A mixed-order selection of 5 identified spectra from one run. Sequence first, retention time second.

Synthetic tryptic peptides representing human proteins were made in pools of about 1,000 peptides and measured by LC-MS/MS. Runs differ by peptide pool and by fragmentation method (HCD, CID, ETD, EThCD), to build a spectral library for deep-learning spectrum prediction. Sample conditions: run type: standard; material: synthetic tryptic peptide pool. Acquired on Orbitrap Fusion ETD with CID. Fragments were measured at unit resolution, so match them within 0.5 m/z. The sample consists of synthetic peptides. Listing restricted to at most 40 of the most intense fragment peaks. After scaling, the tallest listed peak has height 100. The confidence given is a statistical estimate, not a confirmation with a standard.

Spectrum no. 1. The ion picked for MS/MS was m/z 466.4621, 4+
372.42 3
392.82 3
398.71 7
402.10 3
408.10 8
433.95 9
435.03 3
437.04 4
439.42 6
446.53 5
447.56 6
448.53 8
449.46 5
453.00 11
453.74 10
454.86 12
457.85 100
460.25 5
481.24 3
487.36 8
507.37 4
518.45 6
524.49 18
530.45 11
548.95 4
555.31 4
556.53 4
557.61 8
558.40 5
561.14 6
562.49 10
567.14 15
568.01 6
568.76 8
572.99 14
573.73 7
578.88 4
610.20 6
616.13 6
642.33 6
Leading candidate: C(+57.02)NEC(+57.02)GKTFSHSAHLSK (firm, 98%)
Explained peaks: 530.45 y14+++, 433.95 y8++, 642.33 y6, 555.31 y5
Recorded at 13.1 min

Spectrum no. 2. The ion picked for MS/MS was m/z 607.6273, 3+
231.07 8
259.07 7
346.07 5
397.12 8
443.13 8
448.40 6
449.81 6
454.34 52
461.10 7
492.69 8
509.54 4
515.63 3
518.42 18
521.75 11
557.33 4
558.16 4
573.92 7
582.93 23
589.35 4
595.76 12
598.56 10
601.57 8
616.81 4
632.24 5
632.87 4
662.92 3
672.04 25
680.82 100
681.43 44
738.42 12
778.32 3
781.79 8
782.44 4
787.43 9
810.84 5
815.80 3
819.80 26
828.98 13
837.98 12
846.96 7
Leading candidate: (-17.03)-QFSDPVEHGQRHTATK (firm, 99%)
Explained peaks: 680.82 y12++, 454.34 y12+++, 672.04 y12-H2O++, 582.93 y10++, 518.42 y9++, 828.98 b15-H2O++, 738.42 y13++, 837.98 b15++, 521.75 y14+++, 787.43 b14++, 443.13 b4-H2O, 492.69 y13+++, 781.79 y14++, 259.07 b2, 461.10 b4, 449.81 y8++, 632.24 y11++, 557.33 y5
Recorded at 19.5 min

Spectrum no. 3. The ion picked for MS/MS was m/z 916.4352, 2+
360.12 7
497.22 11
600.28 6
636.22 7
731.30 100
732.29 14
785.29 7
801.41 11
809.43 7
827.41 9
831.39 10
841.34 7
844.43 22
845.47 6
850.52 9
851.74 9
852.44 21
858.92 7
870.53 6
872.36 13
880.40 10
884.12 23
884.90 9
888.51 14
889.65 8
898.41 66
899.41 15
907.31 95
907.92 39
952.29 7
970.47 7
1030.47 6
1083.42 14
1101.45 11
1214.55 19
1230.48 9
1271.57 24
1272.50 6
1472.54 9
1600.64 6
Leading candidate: ETGC(+57.02)LGPSWLPHHQGR (firm, 99%)
Explained peaks: 731.30 y6, 907.31 precursor-H2O++, 1271.57 y11, 844.43 y7, 1214.55 y10, 732.29 y6 isotope, 1083.42 b10-H2O, 1101.45 b10, 497.22 y4, 801.41 y14++, 851.74 y15++, 827.41 y7-NH3, 1472.54 b13, 360.12 y3, 636.22 y11++, 970.47 b9-H2O, 785.29 b8-NH3, 1030.47 y8, 845.47 y7 isotope, 600.28 b6-H2O, 1272.50 y11 isotope, 1600.64 b14
Recorded at 28.9 min

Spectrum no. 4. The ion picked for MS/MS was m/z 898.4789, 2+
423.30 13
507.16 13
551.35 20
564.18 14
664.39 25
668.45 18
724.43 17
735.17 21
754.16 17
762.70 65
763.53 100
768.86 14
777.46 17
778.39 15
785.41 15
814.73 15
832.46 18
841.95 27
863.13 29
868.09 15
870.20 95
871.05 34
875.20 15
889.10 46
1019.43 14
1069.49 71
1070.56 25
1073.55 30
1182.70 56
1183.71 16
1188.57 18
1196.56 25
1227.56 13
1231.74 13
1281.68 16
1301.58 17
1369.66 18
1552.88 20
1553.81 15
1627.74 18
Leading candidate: APSSGDVLYELLQYIK (firm, 99%)
Explained peaks: 1069.49 y8, 1182.70 y9, 889.10 precursor-H2O++, 863.13 y15++, 664.39 y5, 1070.56 y8 isotope, 551.35 y4, 1627.74 y14, 777.46 y6, 1183.71 y9 isotope, 1281.68 y10, 814.73 y14++, 1019.43 b10, 423.30 y3, 1227.56 b12-H2O
Recorded at 59.7 min

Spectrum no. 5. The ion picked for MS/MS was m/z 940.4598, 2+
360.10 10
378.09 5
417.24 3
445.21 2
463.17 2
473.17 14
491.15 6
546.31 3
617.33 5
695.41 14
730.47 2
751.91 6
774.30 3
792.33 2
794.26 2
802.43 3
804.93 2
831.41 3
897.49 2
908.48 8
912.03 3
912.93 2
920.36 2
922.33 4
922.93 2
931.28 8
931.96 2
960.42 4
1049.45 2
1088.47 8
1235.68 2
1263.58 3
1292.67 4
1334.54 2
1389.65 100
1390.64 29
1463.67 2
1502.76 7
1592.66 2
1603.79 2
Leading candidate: M(+15.99)ETLPGFQETLAEELR (firm, 99%)
Explained peaks: 1389.65 y12, 1390.64 y12 isotope, 695.41 y12++, 473.17 b4-H2O, 360.10 b3-H2O, 1088.47 y9, 1502.76 y13, 491.15 b4, 751.91 y13++, 617.33 y5, 378.09 b3, 960.42 y8, 1292.67 y11, 546.31 y4, 831.41 y7, 1263.58 b11, 417.24 y3, 774.30 b7-H2O, 802.43 y14++, 1603.79 y14, 1463.67 b13, 920.36 b8, 792.33 b7, 1592.66 b14, 463.17 a4, 1049.45 b9, 730.47 y6, 1334.54 b12
Recorded at 47.7 min